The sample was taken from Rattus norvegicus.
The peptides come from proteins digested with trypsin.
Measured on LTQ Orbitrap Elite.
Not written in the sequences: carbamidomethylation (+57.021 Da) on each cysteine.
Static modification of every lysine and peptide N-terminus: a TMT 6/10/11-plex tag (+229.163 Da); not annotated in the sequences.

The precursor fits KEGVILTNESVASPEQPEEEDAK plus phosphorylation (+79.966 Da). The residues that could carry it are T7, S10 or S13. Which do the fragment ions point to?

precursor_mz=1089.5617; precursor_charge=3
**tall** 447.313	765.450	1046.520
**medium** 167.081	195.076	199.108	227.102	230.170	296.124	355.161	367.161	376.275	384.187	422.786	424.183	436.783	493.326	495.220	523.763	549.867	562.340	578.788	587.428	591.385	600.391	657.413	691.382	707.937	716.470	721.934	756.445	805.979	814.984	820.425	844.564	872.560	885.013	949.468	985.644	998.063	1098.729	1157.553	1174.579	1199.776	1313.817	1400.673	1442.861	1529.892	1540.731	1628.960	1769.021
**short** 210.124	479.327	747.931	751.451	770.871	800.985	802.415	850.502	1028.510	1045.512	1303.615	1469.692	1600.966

The observation of b10^2+ at 765.450, b11^2+ at 814.984 and b10 at 1529.892 is consistent with S13 and inconsistent with S10. Modification at S13 explains b7^2+ at 600.391, b9^2+ at 721.934 and b10^2+ at 765.450; modification at T7 does not. The modification sits at S13, so the peptide is KEGVILTNESVAS(+79.97)PEQPEEEDAK.

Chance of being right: 99%
Peak annotations: 1046.52 (y7), 447.31 (y2), 765.45 (b10^2+), 721.93 (b9^2+), 756.45 (b10-H2O^2+), 549.87 (b6^2+), 376.28 (y1), 493.33 (b5^2+), 562.34 (y3), 985.64 (b5), 230.17 (whole tag), 600.39 (b7^2+), 1400.67 (y10), 657.41 (b8^2+), 820.43 (y5), 872.56 (b4), 1098.73 (b6), 691.38 (y4), 227.10 (int PE), 885.01 (b13-H3PO4^2+), 1529.89 (b10), 805.98 (b11-H2O^2+), 1540.73 (y12-H3PO4), 355.16 (int PEQ), 1157.55 (y8-NH3), 436.78 (b4^2+), 523.76 (y7^2+), 814.98 (b11^2+), 578.79 (y8-H2O^2+), 1442.86 (b9), 1174.58 (y8), 1628.96 (b11), 949.47 (y6), 998.06 (b15-H3PO4^2+), 1769.02 (b13-H3PO4), 587.43 (b1), 1313.82 (b8), 844.56 (a4), 716.47 (b2), 1199.78 (b7), 591.39 (b7-H2O^2+), 199.11 (int PE-CO), 1469.69 (y11-H3PO4), 1600.97 (a11), 1028.51 (y7-H2O), 802.42 (y5-H2O), 850.50 (b12^2+), 1303.62 (y9), 770.87 (y12-H3PO4^2+)